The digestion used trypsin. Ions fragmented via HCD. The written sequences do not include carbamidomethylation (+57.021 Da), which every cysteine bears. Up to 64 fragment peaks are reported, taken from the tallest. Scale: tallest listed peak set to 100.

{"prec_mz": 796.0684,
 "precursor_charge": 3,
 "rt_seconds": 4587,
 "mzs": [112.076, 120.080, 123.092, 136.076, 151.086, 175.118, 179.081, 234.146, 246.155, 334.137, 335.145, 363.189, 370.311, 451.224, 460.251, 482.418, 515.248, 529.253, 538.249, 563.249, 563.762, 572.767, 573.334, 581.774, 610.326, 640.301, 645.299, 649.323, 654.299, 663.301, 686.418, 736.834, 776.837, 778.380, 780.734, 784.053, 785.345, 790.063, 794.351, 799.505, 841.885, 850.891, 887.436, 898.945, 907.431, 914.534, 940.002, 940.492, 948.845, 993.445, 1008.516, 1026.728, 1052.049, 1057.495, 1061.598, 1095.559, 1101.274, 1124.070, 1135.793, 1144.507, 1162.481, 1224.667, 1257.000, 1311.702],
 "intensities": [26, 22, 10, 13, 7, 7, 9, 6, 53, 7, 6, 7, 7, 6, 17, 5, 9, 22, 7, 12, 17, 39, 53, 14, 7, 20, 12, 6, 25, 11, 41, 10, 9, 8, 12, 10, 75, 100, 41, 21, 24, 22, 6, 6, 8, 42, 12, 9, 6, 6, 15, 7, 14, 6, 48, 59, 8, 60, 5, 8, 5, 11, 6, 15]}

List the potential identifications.
(ac)-PGSSHRPWQSYFDLILVDAR [0.99]

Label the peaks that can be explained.
  175.118 y1
  246.155 y2
  460.251 y4
  573.334 y5
  686.418 y6
  799.505 y7
  914.534 y8
  1061.598 y9
  1224.667 y10
  1311.702 y11
  940.002 y15 2+
  1008.516 y16 2+
  1052.049 y17 2+
  1095.559 y18 2+
  1124.070 y19 2+
  538.249 b9 2+
  581.774 b10 2+
  663.301 b11 2+
  736.834 b12 2+
  794.351 b13 2+
  850.891 b14 2+
  907.431 b15 2+
  179.081 b2-H2O
  1057.495 b9-H2O
  529.253 b9-H2O 2+
  1144.507 b10-H2O
  572.767 b10-H2O 2+
  654.299 b11-H2O 2+
  785.345 b13-H2O 2+
  841.885 b14-H2O 2+
  112.076 a1
  790.063 p-H2O 3+
  120.080 imm. F
  136.076 imm. Y

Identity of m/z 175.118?
That's y1 at m/z 175.118, in other words the last residue (R), charge 1+.

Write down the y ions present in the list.
y1, y2, y4, y5, y6, y7, y8, y9, y10, y11, y15, y16, y17, y18 and y19.